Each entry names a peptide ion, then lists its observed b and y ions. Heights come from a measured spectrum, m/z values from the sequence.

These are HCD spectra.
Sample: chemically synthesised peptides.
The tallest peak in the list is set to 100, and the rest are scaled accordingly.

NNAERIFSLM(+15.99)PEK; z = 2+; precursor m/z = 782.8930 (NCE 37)
147.113 34 y(1)+
229.093 15 b(2)+
276.155 22 y(2)+
300.130 7 b(3)+
373.208 100 y(3)+
466.733 3 b(8)++
585.274 14 b(5)+
698.358 7 b(6)+
720.360 3 y(6)+
845.426 11 b(7)+
932.458 36 b(8)+
1045.542 49 b(9)+
1192.578 25 b(10)+

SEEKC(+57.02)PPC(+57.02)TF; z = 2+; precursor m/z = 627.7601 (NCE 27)
166.086 33 y(1)+
217.082 73 b(2)+
267.134 71 y(2)+
346.124 19 b(3)+
366.155 17 b(6)++
414.681 10 b(7)++
427.165 9 y(3)+
474.219 19 b(4)+
494.697 9 b(8)++
524.217 24 y(4)+
545.221 13 b(9)++
621.270 100 y(5)+
634.250 80 b(5)+
731.303 28 b(6)+
781.301 23 y(6)+
828.356 14 b(7)+
909.396 33 y(7)+
988.386 53 b(8)+
1038.438 57 y(8)+
1089.434 11 b(9)+

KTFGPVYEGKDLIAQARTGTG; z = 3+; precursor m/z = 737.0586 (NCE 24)
562.294 20 y(6)+
611.809 20 b(11)++
668.351 40 b(12)++
690.353 40 y(7)+
724.893 60 b(13)++
760.411 20 b(14)++
761.390 100 y(8)+
874.474 40 y(9)+
990.513 40 y(19)++
1041.037 60 y(20)++

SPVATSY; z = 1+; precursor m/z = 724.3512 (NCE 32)
182.081 10 y(1)+
185.092 53 b(2)+
269.113 36 y(2)+
284.160 100 b(3)+
355.198 90 b(4)+
370.161 6 y(3)+
441.198 5 y(4)+
456.245 27 b(5)+
543.277 5 b(6)+
637.319 6 y(6)+

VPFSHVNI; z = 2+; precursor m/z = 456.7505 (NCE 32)
132.102 21 y(1)+
197.128 19 b(2)+
246.145 37 y(2)+
284.648 17 b(5)++
345.213 6 y(3)+
391.203 4 b(7)++
407.216 100 y(7)++
482.272 17 y(4)+
568.288 72 b(5)+
569.304 41 y(5)+
667.356 6 b(6)+
716.373 41 y(6)+
781.399 3 b(7)+
813.425 39 y(7)+

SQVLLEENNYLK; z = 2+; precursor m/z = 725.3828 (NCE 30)
147.113 4 y(1)+
216.098 100 b(2)+
260.197 4 y(2)+
315.166 57 b(3)+
423.260 4 y(3)+
428.250 14 b(4)+
537.303 5 y(4)+
541.334 3 b(5)+
651.346 9 y(5)+
780.389 17 y(6)+
909.431 43 y(7)+
1022.515 57 y(8)+
1135.599 51 y(9)+
1234.668 31 y(10)+

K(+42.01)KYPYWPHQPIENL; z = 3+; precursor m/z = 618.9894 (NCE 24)
132.102 21 y(1)+
246.145 21 y(2)+
299.208 14 b(2)+
454.737 19 b(6)++
462.271 16 b(3)+
585.324 2 y(5)+
635.822 27 b(9)++
684.348 14 b(10)++
722.387 9 b(5)+
740.890 86 b(11)++
805.412 93 b(12)++
862.433 100 b(13)++
908.466 12 b(6)+
947.495 7 y(8)+
1142.578 2 b(8)+
1270.637 7 b(9)+

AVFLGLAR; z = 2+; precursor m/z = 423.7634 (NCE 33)
171.113 25 b(2)+
175.119 10 y(1)+
246.156 2 y(2)+
318.181 17 b(3)+
359.240 3 y(3)+
416.262 88 y(4)+
529.346 49 y(5)+
676.414 100 y(6)+
775.482 3 y(7)+

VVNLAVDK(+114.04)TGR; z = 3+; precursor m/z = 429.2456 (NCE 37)
175.119 20 y(1)+
199.144 33 b(2)+
232.140 24 y(2)+
288.167 2 y(4)++
313.187 29 b(3)+
333.188 56 y(3)+
345.680 3 y(5)++
395.214 4 y(6)++
426.271 4 b(4)+
430.733 1 y(7)++
487.275 2 y(8)++
497.308 2 b(5)+
575.326 78 y(4)+
690.353 94 y(5)+
789.421 76 y(6)+
860.458 100 y(7)+
973.543 14 y(8)+
1087.585 2 y(9)+